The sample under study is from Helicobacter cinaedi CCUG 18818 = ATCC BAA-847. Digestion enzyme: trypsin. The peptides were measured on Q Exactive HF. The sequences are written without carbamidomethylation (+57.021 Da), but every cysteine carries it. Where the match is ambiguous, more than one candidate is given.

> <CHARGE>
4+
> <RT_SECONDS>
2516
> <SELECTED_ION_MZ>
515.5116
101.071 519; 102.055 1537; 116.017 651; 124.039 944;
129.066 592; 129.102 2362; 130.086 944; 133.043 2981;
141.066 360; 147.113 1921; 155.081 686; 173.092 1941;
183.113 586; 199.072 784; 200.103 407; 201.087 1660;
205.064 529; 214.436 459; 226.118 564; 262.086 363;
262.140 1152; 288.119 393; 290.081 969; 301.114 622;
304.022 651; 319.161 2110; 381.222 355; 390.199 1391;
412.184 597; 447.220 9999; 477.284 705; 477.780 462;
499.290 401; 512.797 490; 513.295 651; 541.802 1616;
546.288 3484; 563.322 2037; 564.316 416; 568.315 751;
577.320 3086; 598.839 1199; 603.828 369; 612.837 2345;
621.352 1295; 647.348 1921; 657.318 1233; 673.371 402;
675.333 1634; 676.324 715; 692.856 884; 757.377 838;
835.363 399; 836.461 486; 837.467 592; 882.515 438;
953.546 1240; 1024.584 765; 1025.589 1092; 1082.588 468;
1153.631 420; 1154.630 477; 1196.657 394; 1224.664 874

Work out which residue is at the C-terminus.
K (lysine).

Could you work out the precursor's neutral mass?
Mass (neutral) 2058.017 Da, computed as (m/z − 1.00728) × 4.

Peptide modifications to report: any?
No.

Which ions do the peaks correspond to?
internal-AG-CO (101.071); immonium E (102.055); internal-AG (129.066); y1-H2O (129.102); y1-NH3 (130.086); immonium C(cam) (133.043); y1 (147.113); a2 (173.092); internal-AGA (200.103); b2 (201.087); internal-CE-CO (262.086); y2 (262.140); b3 (288.119); internal-CE (290.081); internal-GAGD (301.114); y3 (319.161); y4 (390.199); y5 (447.220); b10++ (513.295); b11++ (541.802); y6 (546.288); b12-H2O++ (568.315); b12++ (577.320); b13-H2O++ (603.828); b13++ (612.837); y7-H2O (657.318); b6 (673.371); y7 (675.333); b14++ (692.856); b15++ (757.377); y8 (835.363); b11 (1082.588); b12 (1153.631); b12 iso1 (1154.630); b13 (1224.664)

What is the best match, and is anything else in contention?
AESTKRPALAGAACEVGAGDK [0.99]

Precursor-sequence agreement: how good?
Against the calculated m/z of 515.5114, the error is +0.4 ppm.

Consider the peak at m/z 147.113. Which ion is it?
m/z 147.113 is labelled y1, which refers to the last residue (K), charge 1+.

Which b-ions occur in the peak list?
b2, b3, b6, b10, b11, b12, b13, b14 and b15.